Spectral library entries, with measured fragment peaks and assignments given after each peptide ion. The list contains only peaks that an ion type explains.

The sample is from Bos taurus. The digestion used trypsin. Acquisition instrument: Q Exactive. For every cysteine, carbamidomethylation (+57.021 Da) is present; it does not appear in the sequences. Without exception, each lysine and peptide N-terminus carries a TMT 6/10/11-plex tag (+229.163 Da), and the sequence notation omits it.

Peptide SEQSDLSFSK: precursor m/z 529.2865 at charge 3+
[102.055,2] [immonium E]
[120.080,18] [immonium F]
[230.170,36] [intact tag]
[359.249,2] [y1-NH3+]
[376.275,100] [y1+]
[446.244,2] [b2+]
[463.309,7] [y2+]
[610.374,3] [y3+]
[697.409,2] [y4+]
[776.359,7] [b5+]
P(correct): 99%

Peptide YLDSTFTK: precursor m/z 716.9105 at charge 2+
[120.080,14] [immonium F]
[136.075,27] [immonium Y]
[230.170,100] [intact tag]
[365.238,9] [a1+]
[376.275,29] [y1+]
[393.232,21] [b1+]
[477.324,8] [y2+]
[506.316,8] [b2+]
[621.344,24] [b3+]
[624.395,7] [y3+]
[707.898,4] [p-H2O++]
[708.385,7] [b4+]
[809.427,5] [b5+]
[812.474,17] [y5+]
[927.499,8] [y6+]
[1040.582,8] [y7+]
P(correct): 99%

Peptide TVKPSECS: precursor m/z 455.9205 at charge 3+
[102.055,10] [immonium E]
[106.050,30] [y1+]
[133.043,47] [immonium C(cam)]
[167.081,7] [internal-PS-H2O]
[185.092,5] [internal-PS]
[230.170,37] [intact tag]
[248.070,6] [y2-H2O+]
[266.081,17] [y2+]
[331.218,11] [b1+]
[394.276,100] [b3++]
[430.287,8] [b2+]
[442.799,4] [b4++]
[477.312,15] [b5-H2O++]
[486.319,30] [b5++]
[550.840,55] [b6++]
[630.852,5] [b7++]
P(correct): 99%